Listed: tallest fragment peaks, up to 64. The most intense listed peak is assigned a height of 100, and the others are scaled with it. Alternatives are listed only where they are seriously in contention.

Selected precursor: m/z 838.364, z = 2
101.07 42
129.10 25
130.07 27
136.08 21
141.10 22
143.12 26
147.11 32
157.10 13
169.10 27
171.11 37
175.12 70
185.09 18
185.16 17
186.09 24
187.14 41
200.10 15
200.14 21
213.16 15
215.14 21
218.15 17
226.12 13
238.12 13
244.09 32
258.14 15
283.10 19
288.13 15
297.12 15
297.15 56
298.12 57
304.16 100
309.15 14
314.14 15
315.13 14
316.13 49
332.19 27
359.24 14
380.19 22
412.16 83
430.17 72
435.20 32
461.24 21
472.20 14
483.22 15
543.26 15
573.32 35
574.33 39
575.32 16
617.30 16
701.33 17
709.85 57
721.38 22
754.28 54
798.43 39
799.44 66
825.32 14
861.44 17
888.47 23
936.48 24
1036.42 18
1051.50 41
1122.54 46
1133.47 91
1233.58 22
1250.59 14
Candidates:
#1 EWNLPPNAPAC[Trioxidation]MER, very likely
Formula: C70H106N20O24S2; Theoretical neutral mass: 1674.7130 Da; Matched intensity: 36%; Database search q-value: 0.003; Protein's organism: Homo sapiens; Precursor neutral mass: 1674.713 Da; Order not fixed by the main ion series: E1-W2, P6-N7, P9-C11
Assignments: y(1) 175.12 | y(2) 304.16 | y(3) 435.20 | y(6) 754.28 | y(7) 825.32 | y(9) 1036.42 | y(10) 1133.47 | b(2) 316.13 | b(3) 430.17 | b(4) 543.26 | b(2)-H2O 298.12 | b(3)-H2O 412.16 | a(2) 288.13 | int PPN 309.15 | int PPNA 380.19

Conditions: The sample was sourced from Homo sapiens. Sample conditions: strain: HEK293T; material: cell lysate; extract: anti-FLAG immunoprecipitate, 3×FLAG peptide eluate; time: 48 h after transfection. Digest: trypsin. Instrument: Q Exactive HF (fragmentation by HCD).